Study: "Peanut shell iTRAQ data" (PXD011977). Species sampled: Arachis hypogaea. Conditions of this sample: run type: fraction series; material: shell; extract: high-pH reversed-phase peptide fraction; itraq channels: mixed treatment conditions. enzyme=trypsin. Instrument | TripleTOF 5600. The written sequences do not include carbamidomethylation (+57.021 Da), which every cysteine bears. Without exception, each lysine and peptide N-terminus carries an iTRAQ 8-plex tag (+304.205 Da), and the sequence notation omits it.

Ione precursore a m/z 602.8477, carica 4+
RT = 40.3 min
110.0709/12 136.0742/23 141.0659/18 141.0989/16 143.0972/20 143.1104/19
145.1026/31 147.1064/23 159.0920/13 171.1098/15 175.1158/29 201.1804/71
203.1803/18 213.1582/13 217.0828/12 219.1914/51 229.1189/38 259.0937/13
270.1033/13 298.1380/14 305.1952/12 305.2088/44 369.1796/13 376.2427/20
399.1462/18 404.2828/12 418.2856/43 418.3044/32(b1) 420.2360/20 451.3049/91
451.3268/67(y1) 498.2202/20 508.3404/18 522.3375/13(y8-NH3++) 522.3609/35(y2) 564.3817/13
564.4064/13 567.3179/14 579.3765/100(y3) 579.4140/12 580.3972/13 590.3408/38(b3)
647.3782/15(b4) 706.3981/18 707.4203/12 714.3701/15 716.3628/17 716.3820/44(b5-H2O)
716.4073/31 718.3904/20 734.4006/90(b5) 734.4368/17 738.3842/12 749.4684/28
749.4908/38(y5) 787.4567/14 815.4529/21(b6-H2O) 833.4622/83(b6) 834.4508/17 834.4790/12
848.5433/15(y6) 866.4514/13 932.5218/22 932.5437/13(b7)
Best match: LGDGSVVEADTVIVGIGAK
Estimated confidence: confident
PTMs: only the fixed ones
Elemental formula: C92[13C]14H182N26[15N]2O34
Calculated mass: 2407.3784 Da
Cleavages seen: 11 of 18